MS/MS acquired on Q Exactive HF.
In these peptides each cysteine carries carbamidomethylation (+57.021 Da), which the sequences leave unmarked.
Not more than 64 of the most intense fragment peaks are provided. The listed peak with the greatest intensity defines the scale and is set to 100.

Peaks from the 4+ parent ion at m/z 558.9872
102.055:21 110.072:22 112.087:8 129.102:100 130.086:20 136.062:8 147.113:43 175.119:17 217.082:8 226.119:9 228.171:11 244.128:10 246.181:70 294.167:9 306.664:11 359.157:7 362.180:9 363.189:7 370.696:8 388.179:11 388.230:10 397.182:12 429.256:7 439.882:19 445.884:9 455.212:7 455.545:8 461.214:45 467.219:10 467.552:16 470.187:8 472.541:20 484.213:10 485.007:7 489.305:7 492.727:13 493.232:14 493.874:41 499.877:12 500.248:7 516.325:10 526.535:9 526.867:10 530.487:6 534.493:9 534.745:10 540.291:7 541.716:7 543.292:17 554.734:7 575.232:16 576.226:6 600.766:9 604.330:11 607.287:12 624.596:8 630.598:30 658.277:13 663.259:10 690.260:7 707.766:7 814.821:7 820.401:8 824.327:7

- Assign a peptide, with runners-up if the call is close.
  RSGKNS[Phospho]QEDSEDSEDKDVK [95%]

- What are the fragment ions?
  {"147.113": "y1", "246.181": "y2", "489.305": "y4", "604.330": "y5", "820.401": "y7", "429.256": "b4", "543.292": "b5", "541.716": "b9(2+)", "663.259": "b17(3+)", "129.102": "y1-H2O", "130.086": "y1-NH3", "228.171": "y2-H2O", "306.664": "b6-H3PO4(2+)", "370.696": "b7-H3PO4(2+)", "492.727": "b9-H3PO4(2+)", "576.226": "b10-H2O(2+)", "600.766": "b11-H3PO4(2+)", "658.277": "b12-H3PO4(2+)", "534.493": "precursor-H3PO4(4+)", "554.734": "precursor-NH3(4+)", "359.157": "internal DKD", "102.055": "E immonium", "112.087": "R-NH3 immonium", "493.232": "b9-H3PO4(2+) iso1", "534.745": "precursor-H3PO4(4+) iso1"}

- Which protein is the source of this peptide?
  Nuclear ubiquitous casein and cyclin-dependent kinase substrate 1 (NUCKS1, Q9H1E3), residues 49 to 67.

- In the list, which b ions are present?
  b4, b5, b9 and b17.